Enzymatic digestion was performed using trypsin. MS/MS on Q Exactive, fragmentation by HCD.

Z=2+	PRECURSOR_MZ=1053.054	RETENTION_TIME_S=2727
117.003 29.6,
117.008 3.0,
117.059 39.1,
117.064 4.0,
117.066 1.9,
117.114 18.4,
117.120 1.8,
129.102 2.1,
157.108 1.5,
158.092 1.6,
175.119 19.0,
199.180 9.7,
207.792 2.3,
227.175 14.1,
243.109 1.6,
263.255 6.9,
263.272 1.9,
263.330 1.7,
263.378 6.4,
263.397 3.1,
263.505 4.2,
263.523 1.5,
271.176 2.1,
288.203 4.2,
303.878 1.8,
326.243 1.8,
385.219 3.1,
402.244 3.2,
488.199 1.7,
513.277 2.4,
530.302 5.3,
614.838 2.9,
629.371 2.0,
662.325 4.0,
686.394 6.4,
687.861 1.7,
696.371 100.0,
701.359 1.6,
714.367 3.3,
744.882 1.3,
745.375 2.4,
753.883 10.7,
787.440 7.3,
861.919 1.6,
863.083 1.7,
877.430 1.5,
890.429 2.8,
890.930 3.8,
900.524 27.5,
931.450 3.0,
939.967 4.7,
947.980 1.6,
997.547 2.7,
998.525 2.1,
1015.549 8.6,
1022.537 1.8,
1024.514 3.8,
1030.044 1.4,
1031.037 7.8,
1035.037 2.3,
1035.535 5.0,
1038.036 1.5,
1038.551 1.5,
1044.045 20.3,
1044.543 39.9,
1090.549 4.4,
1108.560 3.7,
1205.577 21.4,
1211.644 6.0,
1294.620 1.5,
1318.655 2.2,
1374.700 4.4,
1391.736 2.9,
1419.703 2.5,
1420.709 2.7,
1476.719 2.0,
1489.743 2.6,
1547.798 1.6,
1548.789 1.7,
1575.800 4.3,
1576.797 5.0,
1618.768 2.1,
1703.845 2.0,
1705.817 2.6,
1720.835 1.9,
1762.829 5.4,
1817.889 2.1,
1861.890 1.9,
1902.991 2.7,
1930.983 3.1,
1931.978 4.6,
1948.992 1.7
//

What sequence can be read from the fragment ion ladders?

From precursor m/z 1053.054 and charge 2+, the neutral mass comes to 2104.093 Da.

We read the y series from the C-terminus, starting from water plus a proton (19.018):
y1 175.119: +156.101 = R
y2 288.203: +113.084 = L/I
y3 402.244: +114.041 = N
y4 530.302: +128.058 = Q
y5 629.371: +99.069 = V
y6 686.394: +57.023 = G
y7 787.440: +101.046 = T
y8 900.524: +113.084 = L/I
y9 1015.549: +115.025 = D
y(n) 1391.736: +376.187 = unidentified residues
MH+ minus the last y ion: 713.36 = unidentified residues

b ions in order from the N-terminus, measured from a proton (1.007):
b2 227.175: +226.168 = maybe L/I + L/I
b3 326.243: +99.068 = V
b(n) 714.367: +388.124 = unidentified residues
b(n) 877.430: +163.063 = Y
b(n) 1090.549: +213.119 = tentatively G + R, or N + V, order unknown
b(n) 1205.577: +115.028 = D
b(n) 1318.655: +113.078 = L/I
b(n) 1419.703: +101.048 = T
b(n) 1476.719: +57.016 = G
b(n) 1575.800: +99.081 = V
b(n) 1703.845: +128.045 = Q
b(n) 1817.889: +114.044 = N
b(n) 1930.983: +113.094 = L/I
Difference between MH+ less water and the last b ion: 156.11 = R

Sequence with mass gaps: [226.168]V[388.124]Y[213.119]DLTGVQNLR. Any L could be I.

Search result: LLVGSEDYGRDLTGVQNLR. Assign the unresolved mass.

226.168 Da is LL, whose residues add up to 226.168.
388.124 Da is GSED, whose residues add up to 388.123.
213.119 Da is GR, whose residues add up to 213.123.
Total: 2104.091 Da calculated, 2104.093 Da from the precursor.

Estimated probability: 99%
Annotation:
y12++ 696.371
prec-NH3++ 1044.543
y8 900.524
b11 1205.577
prec-H2O++ 1044.045
y1 175.119
b2 227.175
y13++ 753.883
a2 199.180
y9 1015.549
y7 787.440
y6 686.394
y11-NH3 1211.644
y16-NH3 1762.829
y4 530.302
b15 13C 1576.797
y17++ 939.967
b18 13C 1931.978
b10 1090.549
y12-NH3 1374.700
b15 1575.800
y2 288.203
y16++ 13C 890.930
b7 714.367
y3 402.244
b18 1930.983
y3-NH3 385.219
y17-NH3++ 931.450
y11++ 614.838
y12 1391.736
y16++ 890.429
b13 13C 1420.709
y9-H2O 997.547
a18 1902.991
y13-NH3 1489.743
y15-NH3 1705.817
b13 1419.703
y13-NH3++ 745.375
y4-NH3 513.277
b12 1318.655
b17 1817.889
y2-NH3 271.176
y14-NH3 1618.768
y9-NH3 998.525
b16 1703.845
y5 629.371
b14 1476.719
y17-NH3 1861.890
b3 326.243
y12-NH3++ 687.861
a15 13C 1548.789
y15++ 861.919
y1-NH3 158.092
a15 1547.798
int. QN 243.109
b13-H2O++ 701.359
b8 877.430
y1-H2O 157.108
y13-H2O++ 744.882